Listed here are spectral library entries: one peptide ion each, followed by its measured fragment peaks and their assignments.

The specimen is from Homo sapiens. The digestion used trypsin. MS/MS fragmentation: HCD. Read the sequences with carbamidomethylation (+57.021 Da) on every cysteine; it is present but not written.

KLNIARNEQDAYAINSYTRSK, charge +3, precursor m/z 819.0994
110.07 14
120.08 9
129.10 59 y(1)-18
130.09 12 y(1)-17
136.08 21 immonium Y
147.11 27 y(1)
246.18 31
453.23 10
484.76 9 y(8)^2
591.82 22 b(10)^2
627.33 29 b(11)^2
636.80 18
637.32 9
694.86 15
708.87 24 b(12)^2
718.67 45
728.34 10
736.67 27
740.67 9
741.39 29 y(6)
744.39 33 b(13)^2
746.68 100
752.35 48
776.73 12
801.43 9
813.10 11 precursor-18^3
813.42 26 precursor-17^3
813.76 43 precursor-17^3 M+1
855.43 38 y(7)
968.52 28 y(8)
988.42 9
993.99 10 y(17)^2
996.93 18
997.42 19
1005.95 9
1039.55 20 y(9)
1091.51 14
1107.55 14 y(19)^2
1164.09 12 y(20)^2
1202.62 11 y(10)
ID confidence: secure, 99%

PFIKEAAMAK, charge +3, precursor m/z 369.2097
102.06 13 immonium E
104.05 18 immonium M
110.07 20
120.08 43 immonium F
129.10 100 y(1)-18
130.09 40 y(1)-17
136.08 33
147.11 47 y(1)
157.10 4
169.13 10
195.11 3
197.13 3
200.14 8 y(2)-18
201.12 5 y(2)-17
217.08 10
217.13 24 a(2)
218.15 15 y(2)
233.10 7
233.17 17
242.19 5 int. IK
245.13 23 b(2)
258.15 6 int. KE
261.09 7
294.18 10
317.22 5
349.19 9 y(3)
374.71 8 y(7)^2
420.23 8 y(4)
423.23 13
431.25 6 y(8)^2
491.26 3 y(5)
497.76 6
504.78 5 y(9)^2
505.28 6 y(9)^2 M+1
531.26 3
603.38 10
620.31 13 y(6)
734.42 12
748.40 10 y(7)
863.47 6
ID confidence: secure, 99%